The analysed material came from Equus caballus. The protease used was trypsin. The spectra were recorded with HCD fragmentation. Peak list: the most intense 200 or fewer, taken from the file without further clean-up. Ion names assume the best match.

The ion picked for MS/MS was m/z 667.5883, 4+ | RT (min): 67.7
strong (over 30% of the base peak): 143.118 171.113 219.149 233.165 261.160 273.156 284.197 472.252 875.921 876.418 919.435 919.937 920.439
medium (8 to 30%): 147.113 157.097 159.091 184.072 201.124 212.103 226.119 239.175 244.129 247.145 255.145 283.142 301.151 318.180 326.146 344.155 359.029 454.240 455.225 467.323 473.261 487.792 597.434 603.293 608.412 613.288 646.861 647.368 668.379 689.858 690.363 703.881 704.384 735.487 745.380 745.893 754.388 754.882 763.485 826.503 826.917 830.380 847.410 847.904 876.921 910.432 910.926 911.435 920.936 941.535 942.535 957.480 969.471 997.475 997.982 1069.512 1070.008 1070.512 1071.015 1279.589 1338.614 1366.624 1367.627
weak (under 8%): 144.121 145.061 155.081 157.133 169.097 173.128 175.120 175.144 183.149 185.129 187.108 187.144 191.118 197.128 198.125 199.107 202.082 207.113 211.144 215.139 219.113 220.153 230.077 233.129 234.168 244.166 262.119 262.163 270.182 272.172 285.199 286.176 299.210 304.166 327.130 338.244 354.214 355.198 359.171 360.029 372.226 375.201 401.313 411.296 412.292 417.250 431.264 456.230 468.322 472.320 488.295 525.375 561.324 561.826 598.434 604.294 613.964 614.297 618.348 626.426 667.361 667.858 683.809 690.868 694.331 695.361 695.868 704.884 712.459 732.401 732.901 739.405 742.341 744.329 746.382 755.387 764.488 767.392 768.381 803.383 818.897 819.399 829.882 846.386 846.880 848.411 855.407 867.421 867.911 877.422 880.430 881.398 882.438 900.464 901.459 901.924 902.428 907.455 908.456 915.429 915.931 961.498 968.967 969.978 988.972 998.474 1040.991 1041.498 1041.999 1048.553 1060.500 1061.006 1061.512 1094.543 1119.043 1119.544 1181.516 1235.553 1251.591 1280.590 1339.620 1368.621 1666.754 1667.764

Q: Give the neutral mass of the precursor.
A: Take the m/z, subtract 1.00728, multiply what remains by 4, and you get 2666.324 Da.

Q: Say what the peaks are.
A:
mz,ion
147.113,y1 +K
261.160,y2 +N
318.180,y3 +G
375.201,y4 +G
472.252,y5 +P
603.293,y6 +M
900.464,y9 +PSL
957.480,y10 +G
1094.543,y11 +H
689.858,y14(2+) +GAR
754.388,y15(2+) +E
818.897,y16(2+) +E
847.410,y17(2+) +G
875.921,y18(2+) +G
919.435,y19(2+) +S
613.288,y19(3+)
968.967,y20(2+) +V
997.475,y21(2+) +G
1040.991,y22(2+) +S
694.331,y22(3+)
1069.512,y23(2+) +G
1119.043,y24(2+) +V
171.113,b2 +GI
284.197,b3 +L
431.264,b4 +F
244.129,y2-NH3
301.151,y3-NH3
455.225,y5-NH3
882.438,y9-H2O
745.380,y15-H2O(2+)
867.421,y18-NH3(2+)
910.432,y19-H2O(2+)
910.926,y19-NH3(2+)
988.972,y21-NH3(2+)
1060.500,y23-H2O(2+)
143.118,a2
145.061,int(GS)
155.081,int(GP)
157.097,int(VG)
169.097,int(VS-H2O)
173.128,int(SL-CO)
184.072,int(GSG-H2O)
187.108,int(VS)
201.124,int(SL)
202.082,int(GSG)
212.103,int(PGG)
219.149,int(FV-CO)
247.145,int(FV)
304.166,int(FVG)
326.146,int(PGGN)
355.198,int(GPSL)
417.250,int(LFVG)
144.121,a2 iso1
220.153,int(FV-CO) iso1
262.163,y2 iso1
285.199,b3 iso1
456.230,y5-NH3 iso1
604.294,y6 iso1
690.363,y14(2+) iso1
690.868,y14(2+) iso2
819.399,y16(2+) iso1
847.904,y17(2+) iso1
848.411,y17(2+) iso2
876.418,y18(2+) iso1
876.921,y18(2+) iso2
877.422,y18(2+) iso3
911.435,y19-NH3(2+) iso1
919.937,y19(2+) iso1
920.439,y19(2+) iso2
920.936,y19(2+) iso3
969.471,y20(2+) iso1
969.978,y20(2+) iso2
997.982,y21(2+) iso1
1041.498,y22(2+) iso1
1041.999,y22(2+) iso2
1061.006,y23-H2O(2+) iso1
1061.512,y23-H2O(2+) iso2
1070.008,y23(2+) iso1
1070.512,y23(2+) iso2
1071.015,y23(2+) iso3
1119.544,y24(2+) iso1

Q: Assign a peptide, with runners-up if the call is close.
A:
* GILFVGSGVSGGEEGARHGPSLMPGGNK	99%

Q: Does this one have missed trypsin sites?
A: The number of missed sites is 1: after R17.

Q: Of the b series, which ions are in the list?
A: b2, b3 and b4.

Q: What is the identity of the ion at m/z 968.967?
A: m/z 968.967: y20(2+), the last 20 residues (VSGGEEGARHGPSLMPGGNK), charge 2+.

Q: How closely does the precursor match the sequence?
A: Error +0.2 ppm vs. calculated m/z 667.5881.